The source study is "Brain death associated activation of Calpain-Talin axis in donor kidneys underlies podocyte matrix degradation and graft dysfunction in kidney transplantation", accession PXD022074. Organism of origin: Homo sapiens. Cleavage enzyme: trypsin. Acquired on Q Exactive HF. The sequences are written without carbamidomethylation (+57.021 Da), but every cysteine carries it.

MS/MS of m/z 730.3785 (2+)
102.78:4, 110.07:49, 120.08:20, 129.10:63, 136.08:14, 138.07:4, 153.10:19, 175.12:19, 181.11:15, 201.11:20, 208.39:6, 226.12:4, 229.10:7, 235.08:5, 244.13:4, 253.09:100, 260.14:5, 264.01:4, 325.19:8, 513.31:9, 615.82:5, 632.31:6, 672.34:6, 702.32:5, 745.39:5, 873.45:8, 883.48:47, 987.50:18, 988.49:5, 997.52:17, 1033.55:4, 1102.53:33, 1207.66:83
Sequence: HDPLNPLCPGAIR (fairly high)
Molecular formula: C63H102N20O18S | Error: +1.6 ppm | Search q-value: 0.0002 | Organism: Homo sapiens | Neutral mass: 1458.742 Da
Peak assignments:
102.78:4 <unknown>, 110.07:49 <immonium H>, 120.08:20 <unknown>, 129.10:63 <unknown>, 136.08:14 <unknown>, 138.07:4 <unknown>, 153.10:19 <unknown>, 175.12:19 <y1>, 181.11:15 <unknown>, 201.11:20 <unknown>, 208.39:6 <unknown>, 226.12:4 <int PGA>, 229.10:7 <unknown>, 235.08:5 <b2-H2O>, 244.13:4 <unknown>, 253.09:100 <b2>, 260.14:5 <unknown>, 264.01:4 <unknown>, 325.19:8 <int PLN>, 513.31:9 <y5>, 615.82:5 <unknown>, 632.31:6 <unknown>, 672.34:6 <unknown>, 702.32:5 <unknown>, 745.39:5 <unknown>, 873.45:8 <unknown>, 883.48:47 <y8>, 987.50:18 <unknown>, 988.49:5 <unknown>, 997.52:17 <y9>, 1033.55:4 <unknown>, 1102.53:33 <unknown>, 1207.66:83 <y11>